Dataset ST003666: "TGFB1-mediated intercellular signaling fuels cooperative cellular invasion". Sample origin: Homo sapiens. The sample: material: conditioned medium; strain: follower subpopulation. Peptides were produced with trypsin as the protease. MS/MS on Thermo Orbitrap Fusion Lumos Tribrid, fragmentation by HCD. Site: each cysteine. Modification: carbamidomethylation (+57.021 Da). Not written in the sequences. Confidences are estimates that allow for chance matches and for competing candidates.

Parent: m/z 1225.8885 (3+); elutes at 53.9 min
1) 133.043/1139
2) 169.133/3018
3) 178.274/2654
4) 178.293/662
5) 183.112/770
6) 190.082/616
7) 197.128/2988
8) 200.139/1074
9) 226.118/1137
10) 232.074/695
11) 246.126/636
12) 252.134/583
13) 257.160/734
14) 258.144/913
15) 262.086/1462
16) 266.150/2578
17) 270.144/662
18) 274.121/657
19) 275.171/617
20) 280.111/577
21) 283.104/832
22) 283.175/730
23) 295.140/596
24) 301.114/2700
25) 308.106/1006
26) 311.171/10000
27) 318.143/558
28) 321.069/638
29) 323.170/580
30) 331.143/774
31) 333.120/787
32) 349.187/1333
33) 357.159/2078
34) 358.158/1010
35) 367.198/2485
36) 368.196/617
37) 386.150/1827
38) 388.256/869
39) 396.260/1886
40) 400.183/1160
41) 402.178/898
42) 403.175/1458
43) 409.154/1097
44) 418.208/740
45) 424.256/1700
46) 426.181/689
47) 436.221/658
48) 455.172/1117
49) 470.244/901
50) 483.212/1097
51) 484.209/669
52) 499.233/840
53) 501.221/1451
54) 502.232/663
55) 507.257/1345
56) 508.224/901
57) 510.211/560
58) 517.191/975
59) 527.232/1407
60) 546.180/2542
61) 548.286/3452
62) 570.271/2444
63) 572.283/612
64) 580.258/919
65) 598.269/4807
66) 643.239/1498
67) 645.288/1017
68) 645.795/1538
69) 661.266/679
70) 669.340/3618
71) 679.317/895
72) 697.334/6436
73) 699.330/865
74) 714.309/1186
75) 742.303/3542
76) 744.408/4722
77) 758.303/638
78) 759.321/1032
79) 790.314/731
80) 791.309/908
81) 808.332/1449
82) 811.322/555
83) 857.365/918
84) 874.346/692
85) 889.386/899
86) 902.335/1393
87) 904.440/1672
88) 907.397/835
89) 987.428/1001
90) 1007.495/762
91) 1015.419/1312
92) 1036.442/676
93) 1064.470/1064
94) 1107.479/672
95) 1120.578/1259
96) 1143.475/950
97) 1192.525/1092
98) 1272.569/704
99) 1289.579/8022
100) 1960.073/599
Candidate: DGQVTCFVEACPPATCAVPVNIPGACCPVCLQK, 0.99
PTMs: only the fixed ones
Precursor error: -1.2 ppm
Cleavages seen: 15 of 32
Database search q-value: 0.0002
Protein match: Peroxidasin homolog (PXDN, Q92626)
Protein's organism: Homo sapiens
Stretches of unproven order: D1-Q3, T5-C6, C11-I22, G24-A25, P28-V29, Q32-K33
What each peak is: {"133.043": "immonium C(cam)", "226.118": "PGA internal", "252.134": "PAT-H2O internal", "257.160": "y2-H2O", "258.144": "y2-NH3", "266.150": "PPA internal", "270.144": "PAT internal", "275.171": "y2", "283.104": "b3-H2O", "301.114": "b3", "311.171": "PVN internal", "331.143": "CAV internal", "357.159": "CPV internal", "367.198": "PPAT internal", "386.150": "PGAC internal", "388.256": "y3", "400.183": "b4", "402.178": "CLQ internal", "409.154": "TCF internal", "424.256": "PVNI internal", "426.181": "ACPP internal", "470.244": "PVCL internal", "484.209": "b5-NH3", "508.224": "VTCF internal", "517.191": "CCPV internal", "527.232": "PPATC internal", "546.180": "PGACC internal", "548.286": "y4", "598.269": "PPATCA internal", "645.288": "y11++", "645.795": "y11++ 13C", "661.266": "b6", "744.408": "y6", "790.314": "b7-H2O", "791.309": "b7-NH3", "808.332": "b7", "889.386": "b8-H2O", "904.440": "y7", "907.397": "b8", "1036.442": "b9", "1064.470": "y8", "1107.479": "b10", "1192.525": "y10", "1272.569": "y11-NH3", "1289.579": "y11"}